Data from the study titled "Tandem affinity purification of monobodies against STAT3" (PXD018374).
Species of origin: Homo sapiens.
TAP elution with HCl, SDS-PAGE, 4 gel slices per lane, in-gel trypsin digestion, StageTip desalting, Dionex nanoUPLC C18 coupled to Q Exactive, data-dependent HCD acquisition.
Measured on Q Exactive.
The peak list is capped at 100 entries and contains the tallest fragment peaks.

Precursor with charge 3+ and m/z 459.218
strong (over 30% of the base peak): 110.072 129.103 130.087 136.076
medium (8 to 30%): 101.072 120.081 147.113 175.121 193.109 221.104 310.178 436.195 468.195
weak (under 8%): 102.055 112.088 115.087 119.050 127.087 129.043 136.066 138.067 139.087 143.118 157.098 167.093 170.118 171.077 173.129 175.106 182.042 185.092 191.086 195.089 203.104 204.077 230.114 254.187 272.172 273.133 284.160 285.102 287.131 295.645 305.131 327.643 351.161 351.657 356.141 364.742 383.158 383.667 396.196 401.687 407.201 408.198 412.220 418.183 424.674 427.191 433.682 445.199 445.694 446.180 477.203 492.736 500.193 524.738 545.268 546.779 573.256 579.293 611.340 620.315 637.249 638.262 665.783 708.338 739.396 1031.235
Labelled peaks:
ion	m/z
y1 +K	147.113
y2 +Y	310.178
y5 +TSL	611.340
y6 +Q	739.396
b2 +HM(ox)	285.102
b3 +A	356.141
b5 +SG	500.193
b6 +H	637.249
b7^2+ +Q	383.158
b8^2+ +T	433.682
b9^2+ +S	477.203
y1-18	129.103
y1-17	130.087
b2-64	221.104
b5-64	436.195
b6-64	573.256
b8-18^2+	424.674
b9-18^2+	468.195
b10-18^2+	524.738
internal GH-28	167.093
internal GH	195.089
internal QT	230.114
imm. Q	101.072
imm. H	110.072
imm. Y	136.076
b6 isotope	638.262
Peptide: HM(ox)ASGHQTSLYK
Confidence: very high, 99%
Also possible: none in contention
Formula: C58H90N18O19S; Theoretical neutral mass: 1374.6350 Da; Share of listed intensity explained: 71%; Bonds covered: 9 of 11; Precursor neutral mass: 1374.632 Da